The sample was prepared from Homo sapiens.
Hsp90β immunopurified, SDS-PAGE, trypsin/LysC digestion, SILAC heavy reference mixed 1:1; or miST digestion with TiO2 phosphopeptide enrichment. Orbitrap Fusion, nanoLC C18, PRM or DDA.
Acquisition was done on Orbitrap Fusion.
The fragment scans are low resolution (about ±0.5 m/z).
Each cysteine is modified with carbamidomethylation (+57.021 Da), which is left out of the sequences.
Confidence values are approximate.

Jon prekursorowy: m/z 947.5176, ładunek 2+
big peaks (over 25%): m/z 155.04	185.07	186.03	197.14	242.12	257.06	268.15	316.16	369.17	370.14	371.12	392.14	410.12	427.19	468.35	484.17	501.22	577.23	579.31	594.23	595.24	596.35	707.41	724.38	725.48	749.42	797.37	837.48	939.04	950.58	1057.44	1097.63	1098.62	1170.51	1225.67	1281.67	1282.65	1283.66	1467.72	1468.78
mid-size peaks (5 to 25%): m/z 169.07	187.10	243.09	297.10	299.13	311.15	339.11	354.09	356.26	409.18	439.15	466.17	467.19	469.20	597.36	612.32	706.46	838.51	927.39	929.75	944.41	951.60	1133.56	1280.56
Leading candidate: GPSGQGQGQFLIQQVTLK(+8.01) - secure
Formula: C77[13C]6H136N22[15N]2O26
Theoretical neutral mass: 1893.0200 Da
Precursor error: +0.4 ppm
Source protein: Mannosyl-oligosaccharide glucosidase (MOGS, Q13724)
Position in protein: 310-327
Residues whose order the peaks leave open: G1-S3, L17-K18
Interpreted peaks: [(1282.65, "y11"), (724.38, "y6"), (369.17, "y3"), (1467.72, "y13"), (155.04, "y1 or b2"), (1097.63, "y9"), (837.48, "y7"), (950.58, "y8"), (1283.66, "y11 isotope"), (596.35, "y5"), (468.35, "y4"), (1468.78, "y13 isotope"), (427.19, "b5"), (268.15, "y2"), (707.41, "y6-17"), (242.12, "b3"), (1098.62, "y9 isotope"), (1057.44, "b11"), (410.12, "b5-17"), (725.48, "y6 isotope"), (1170.51, "b12"), (1225.67, "y10"), (797.37, "b9"), (1281.67, "b13-17"), (579.31, "y5-17"), (595.24, "b7-17"), (484.17, "b6"), (594.23, "b7-18"), (409.18, "b5-18"), (467.19, "b6-17"), (299.13, "b4"), (597.36, "y5 isotope"), (951.60, "y8 isotope"), (927.39, "b10-17"), (838.51, "y7 isotope"), (944.41, "b10"), (469.20, "y4 isotope"), (1280.56, "b13-18"), (466.17, "b6-18"), (612.32, "b7")]